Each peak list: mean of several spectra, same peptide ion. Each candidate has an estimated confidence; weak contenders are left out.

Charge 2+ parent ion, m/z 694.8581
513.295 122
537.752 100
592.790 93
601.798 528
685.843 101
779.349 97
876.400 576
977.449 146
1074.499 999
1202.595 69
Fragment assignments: y7 at 779.349; y8 at 876.400; y9 at 977.449; y10 at 1074.499; y10(2+) at 537.752; y11 at 1202.595; y11(2+) at 601.798; b5 at 513.295; y11-H2O(2+) at 592.790; p-H2O(2+) at 685.843
Peptide: SVKPTPPSETMSK 90%
Modified residues: none
Molecular formula: C59H101N15O21S
Calculated mass: 1387.7017 Da
Explained intensity: 100%
Cleavages seen: 5 of 12

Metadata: The sample was sourced from Zea mays. Spectra were acquired by CID fragmentation.